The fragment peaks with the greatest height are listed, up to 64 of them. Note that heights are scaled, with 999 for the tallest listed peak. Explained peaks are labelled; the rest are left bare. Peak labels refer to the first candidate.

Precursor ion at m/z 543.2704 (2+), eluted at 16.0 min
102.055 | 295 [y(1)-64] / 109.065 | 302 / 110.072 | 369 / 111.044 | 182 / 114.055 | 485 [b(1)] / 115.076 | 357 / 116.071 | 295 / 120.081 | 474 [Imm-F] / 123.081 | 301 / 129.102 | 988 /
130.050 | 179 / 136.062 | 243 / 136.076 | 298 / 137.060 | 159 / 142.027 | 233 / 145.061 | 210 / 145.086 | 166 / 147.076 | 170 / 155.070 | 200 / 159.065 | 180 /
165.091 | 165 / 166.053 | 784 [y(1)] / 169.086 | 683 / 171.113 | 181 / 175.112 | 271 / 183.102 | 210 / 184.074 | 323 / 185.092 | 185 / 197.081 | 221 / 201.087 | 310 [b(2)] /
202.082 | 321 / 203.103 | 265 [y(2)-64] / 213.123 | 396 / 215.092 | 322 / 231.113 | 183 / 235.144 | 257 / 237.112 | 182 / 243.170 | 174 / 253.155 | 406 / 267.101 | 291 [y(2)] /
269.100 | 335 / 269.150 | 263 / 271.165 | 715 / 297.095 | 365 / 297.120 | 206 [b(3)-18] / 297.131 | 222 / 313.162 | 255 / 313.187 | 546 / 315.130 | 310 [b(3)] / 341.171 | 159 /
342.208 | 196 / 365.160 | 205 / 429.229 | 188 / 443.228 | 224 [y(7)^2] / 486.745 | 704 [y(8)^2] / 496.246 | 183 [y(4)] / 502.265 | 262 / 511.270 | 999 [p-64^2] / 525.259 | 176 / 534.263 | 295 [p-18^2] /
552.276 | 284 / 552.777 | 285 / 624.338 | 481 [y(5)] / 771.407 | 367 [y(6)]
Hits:
  [+42.0106]-ASNFKKTTM[+15.9949] (0.99)
Formula: C46H76N12O16S
Monoisotopic mass: 1084.5223 Da
Error: +3.6 ppm
Explained intensity: 33%
Backbone bonds with an ion: 7 of 8
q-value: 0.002
Source protein: Centrin-2 (Cetn2, Q9R1K9)
Position in protein: 2-10
Taxon: Mus musculus
Observed mass: 1084.526 Da

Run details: Source species: Mus musculus. Experimental condition: material: brain; strain: C57BL/KS; genotype: Lepr db/+; health: lean control; time: age 15 weeks. No digest: the peptides were measured without adding a protease. The technique used to fragment the peptides was HCD.